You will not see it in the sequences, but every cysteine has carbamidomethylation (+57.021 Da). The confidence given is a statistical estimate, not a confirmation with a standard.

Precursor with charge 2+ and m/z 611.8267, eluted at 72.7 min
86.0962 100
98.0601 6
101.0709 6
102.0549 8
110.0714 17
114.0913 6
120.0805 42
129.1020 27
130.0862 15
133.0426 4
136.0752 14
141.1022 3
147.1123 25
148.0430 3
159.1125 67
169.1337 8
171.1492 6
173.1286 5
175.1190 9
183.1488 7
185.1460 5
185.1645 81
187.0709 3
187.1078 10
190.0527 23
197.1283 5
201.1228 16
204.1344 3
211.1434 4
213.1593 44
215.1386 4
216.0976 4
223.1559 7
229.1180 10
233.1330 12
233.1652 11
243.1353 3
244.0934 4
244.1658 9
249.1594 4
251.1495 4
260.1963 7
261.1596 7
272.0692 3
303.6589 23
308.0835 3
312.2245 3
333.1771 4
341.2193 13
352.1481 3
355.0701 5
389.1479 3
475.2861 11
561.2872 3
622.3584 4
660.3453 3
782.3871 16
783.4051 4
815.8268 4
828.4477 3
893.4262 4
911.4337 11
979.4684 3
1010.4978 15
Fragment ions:
| m/z | ion |
|---|---|
| 147.11 | y1 +K |
| 260.20 | y2 +L |
| 475.29 | y4 +SQ |
| 622.36 | y5 +F |
| 782.39 | y6 +C |
| 911.43 | y7 +E |
| 1010.50 | y8 +V |
| 213.16 | b2 +LV |
| 312.22 | b3 +V |
| 129.10 | y1-H2O |
| 130.09 | y1-NH3 |
| 893.43 | y7-H2O |
| 185.16 | a2 |
| 201.12 | int VE-CO |
| 216.10 | int SQ |
| 229.12 | int VE |
| 389.15 | int VEC |
| 86.10 | Imm-L/I |
| 101.07 | Imm-Q |
| 102.05 | Imm-E |
| 120.08 | Imm-F |
| 133.04 | Imm-C(cam) |
Proposed peptide: LVVECFSQLK [0.99]
Chemical formula: C55H91N13O16S
Calculated monoisotopic mass: 1221.6427 Da
Error: -3.2 ppm
Cleavages seen: 7 of 9
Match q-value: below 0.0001
Protein match: Midasin (MDN1, Q9NU22)
Residues whose order the peaks leave open: L1-V2, S7-Q8

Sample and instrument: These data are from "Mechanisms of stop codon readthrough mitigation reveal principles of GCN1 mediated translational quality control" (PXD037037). The study's record names Caenorhabditis elegans and Homo sapiens. Proteins were cut into peptides with trypsin. The mass spectrometer used was Q Exactive HF, with HCD as the fragmentation method.